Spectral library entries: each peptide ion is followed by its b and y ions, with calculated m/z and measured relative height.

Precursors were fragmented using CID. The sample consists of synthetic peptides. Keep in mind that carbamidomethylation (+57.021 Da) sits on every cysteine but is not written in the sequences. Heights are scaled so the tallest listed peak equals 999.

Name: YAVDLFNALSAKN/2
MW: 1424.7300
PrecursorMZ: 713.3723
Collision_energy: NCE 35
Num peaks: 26
235.1077 250 b2
261.1557 180 y2
332.1928 120 y3
334.1761 120 b3
419.2249 569 y4
449.2031 200 b4
489.2744 20 y9^2
532.3090 230 y5
546.7878 30 y10^2
562.2871 380 b5
596.3220 220 y11^2
603.3461 210 y6
631.8406 20 y12^2
647.3455 959 b12^2
717.3890 30 y7
823.3985 130 b7
864.4574 999 y8
894.4356 220 b8
977.5414 300 y9
1007.5197 729 b9
1092.5684 729 y10
1094.5516 190 b10
1165.5887 619 b11
1191.6368 380 y11
1262.6740 30 y12
1293.6837 60 b12

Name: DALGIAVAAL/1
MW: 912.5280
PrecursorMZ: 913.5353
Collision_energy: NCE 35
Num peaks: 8
444.2816 20 y5
470.2609 20 b5
541.2980 90 b6
614.3872 10 y7
640.3665 230 b7
711.4036 420 b8
727.4713 60 y8
782.4407 999 b9

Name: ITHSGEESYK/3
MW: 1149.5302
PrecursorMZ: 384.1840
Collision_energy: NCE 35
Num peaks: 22
147.1128 30 y1
199.1077 20 y3^2
220.1186 30 b4^2
310.1761 40 y2
313.1506 60 b6^2
328.1503 30 y5^2
352.1979 30 b3
356.6610 40 y6^2
377.6719 999 b7^2
397.2082 70 y3
400.1771 30 y7^2
421.1880 30 b8^2
439.2299 20 b4
468.7065 60 y8^2
496.2514 30 b5
502.7196 50 b9^2
519.2303 879 y9^2
526.2507 300 y4
625.2940 20 b6
655.2933 20 y5
712.3148 10 y6
799.3469 40 y7

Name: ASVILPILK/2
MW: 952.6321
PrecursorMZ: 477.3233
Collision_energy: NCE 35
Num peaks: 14
147.1128 10 y1
159.0764 70 b2
258.1448 140 b3
260.1969 10 y2
371.2289 270 b4
398.2888 939 y7^2
441.8048 60 y8^2
470.3337 390 y4
484.3130 80 b5
583.4178 709 y5
694.4498 10 b7
696.5018 999 y6
795.5703 260 y7
807.5339 40 b8

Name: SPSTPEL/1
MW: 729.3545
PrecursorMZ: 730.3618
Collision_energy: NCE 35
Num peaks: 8
261.1445 10 y2
358.1973 999 y3
373.1718 220 b4
459.2449 120 y4
470.2245 20 b5
546.2770 20 y5
599.2672 230 b6
643.3297 50 y6

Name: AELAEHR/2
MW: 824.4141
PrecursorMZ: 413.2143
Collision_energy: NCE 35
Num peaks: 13
175.1190 90 y1
201.0870 450 b2
256.6324 20 y4^2
312.1779 250 y2
313.1745 999 y5^2
314.1711 210 b3
377.6957 160 y6^2
385.2082 110 b4
441.2205 330 y3
512.2576 719 y4
514.2507 50 b5
625.3416 719 y5
651.3097 60 b6

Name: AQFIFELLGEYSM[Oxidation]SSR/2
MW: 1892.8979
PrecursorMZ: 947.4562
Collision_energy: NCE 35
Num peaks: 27
347.1714 20 b3
349.1830 60 y3
460.2554 20 b4
496.2184 70 y4
583.2504 200 y5
607.3239 30 b5
717.8321 20 y12^2
736.3665 60 b6
746.3138 260 y6
847.9084 30 y14^2
849.4505 180 b7
875.3564 190 y7
932.3778 999 y8
962.5346 220 b8
1019.5560 110 b9
1045.4619 230 y9
1148.5986 180 b10
1158.5459 120 y10
1287.5885 90 y11
1311.6620 160 b11
1398.6940 70 b12
1434.6570 100 y12
1545.7294 30 b13
1547.7410 20 y13
1632.7615 20 b14
1694.8094 10 y14
1719.7935 20 b15

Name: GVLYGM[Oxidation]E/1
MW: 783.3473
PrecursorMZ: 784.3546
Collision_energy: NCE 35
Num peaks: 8
270.1812 70 b3
295.0958 160 y2
352.1173 280 y3
433.2445 110 b4
490.2660 60 b5
515.1806 819 y4
628.2647 999 y5
637.3014 519 b6

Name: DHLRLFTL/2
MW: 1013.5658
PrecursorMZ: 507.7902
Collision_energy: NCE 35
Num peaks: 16
233.1496 180 y2
253.0931 320 b2
261.6428 20 b4^2
318.1848 30 b5^2
366.1772 120 b3
380.2180 30 y3
391.7190 220 b6^2
442.2429 999 b7^2
450.2767 380 y7^2
493.3021 30 y4
522.2783 70 b4
635.3624 110 b5
649.4032 220 y5
762.4872 410 y6
782.4308 300 b6
883.4785 70 b7

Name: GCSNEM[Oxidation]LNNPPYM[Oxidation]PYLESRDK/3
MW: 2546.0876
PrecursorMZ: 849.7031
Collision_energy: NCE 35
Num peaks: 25
504.2614 270 y8^2
505.2729 80 y4
548.1769 10 b5
577.7792 100 y9^2
634.3155 80 y5
659.3108 30 y10^2
707.8372 140 y11^2
747.3995 90 y6
756.3636 999 y12^2
808.2964 40 b7
813.3851 310 y13^2
870.4065 120 y14^2
910.4629 20 y7
922.3394 40 b8
926.9485 110 y15^2
1000.4662 120 y16^2
1007.5156 50 y8
1036.3822 130 b9
1122.0090 110 y18^2
1133.4351 70 b10
1143.4849 20 b19^2
1165.5250 350 y19^2
1200.9983 30 b20^2
1393.5511 20 b12
1540.5865 40 b13

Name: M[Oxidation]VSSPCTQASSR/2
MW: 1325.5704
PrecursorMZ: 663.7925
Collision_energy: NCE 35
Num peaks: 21
247.1111 250 b2
262.1510 40 y2
334.1431 120 b3
349.1830 120 y3
420.2201 160 y4
421.1751 140 b4
453.7085 100 y8^2
497.2245 30 y9^2
540.7405 30 y10^2
548.2787 90 y5
649.3264 90 y6
678.2585 10 b6
779.3062 30 b7
809.3571 30 y7
906.4098 999 y8
907.3648 340 b8
978.4019 80 b9
993.4418 440 y9
1065.4340 30 b10
1080.4739 699 y10
1152.4659 20 b11

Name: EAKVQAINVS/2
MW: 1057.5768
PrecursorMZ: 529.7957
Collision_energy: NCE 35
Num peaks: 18
205.1183 30 y2
314.1767 10 b6^2
319.1612 190 y3
329.1819 30 b3
427.7402 100 b8^2
428.2504 50 b4
429.7558 10 y8^2
432.2453 50 y4
465.2744 40 y9^2
477.2744 999 b9^2
503.2824 120 y5
556.3090 60 b5
627.3461 40 b6
631.3409 20 y6
730.4094 30 y7
740.4301 220 b7
854.4730 90 b8
858.5043 20 y8